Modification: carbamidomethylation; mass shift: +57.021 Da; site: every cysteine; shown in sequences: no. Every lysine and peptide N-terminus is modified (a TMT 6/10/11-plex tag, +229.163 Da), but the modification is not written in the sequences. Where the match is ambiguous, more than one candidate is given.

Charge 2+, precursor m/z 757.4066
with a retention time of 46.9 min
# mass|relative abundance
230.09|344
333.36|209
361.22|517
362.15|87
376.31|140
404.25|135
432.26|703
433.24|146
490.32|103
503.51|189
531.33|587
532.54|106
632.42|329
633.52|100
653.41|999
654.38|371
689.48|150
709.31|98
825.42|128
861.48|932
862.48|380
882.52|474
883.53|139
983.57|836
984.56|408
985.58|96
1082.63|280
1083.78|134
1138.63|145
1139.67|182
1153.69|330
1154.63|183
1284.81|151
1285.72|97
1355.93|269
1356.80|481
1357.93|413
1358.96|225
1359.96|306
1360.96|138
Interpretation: MAVTGGDYNK
Certainty: 0.99
Also possible: none in contention
Chemical formula: C60[13C]8H110N14[15N]2O20S; Calculated mass: 1512.8012 Da; Mass error: -1.7 ppm; Explained intensity: 76%; Cleavages seen: 8 of 9; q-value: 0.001; Protein match: Uncharacterized protein (PECAL_1P16420, A0A8J2WXA1); Precursor neutral mass: 1512.799 Da; Order not shown by the fragments: G6-D7
Ions assigned:
653.41 y3
861.48 b7
983.57 y7
432.26 b2
531.33 b3
361.22 b1
882.52 y6
984.56 y7 isotope
862.48 b7 isotope
654.38 y3 isotope
1153.69 y9
632.42 b4
1082.63 y8
333.36 a1
503.51 a3
1154.63 y9 isotope
689.48 b5
433.24 b2 isotope
1138.63 b9
376.31 y1
883.53 y6 isotope
404.25 a2 or y5-H2O++
1083.78 y8 isotope
825.42 y5
490.32 y2
633.52 b4 isotope
362.15 b1 isotope

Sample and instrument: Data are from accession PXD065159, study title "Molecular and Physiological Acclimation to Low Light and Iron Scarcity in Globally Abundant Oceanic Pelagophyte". The biological source of the sample is Pelagomonas calceolata. The sample: strain: CCMP1756; material: cells; medium: Aquil synthetic seawater; mixed conditions: iron replete, deplete and resupply at high and low light, day and night, plus pooled reference; fraction: 10. enzyme=trypsin. Instrument used: LTQ Orbitrap Velos. Fragmentation used: CID. Fragment masses are of low resolution, good to about 0.5 m/z.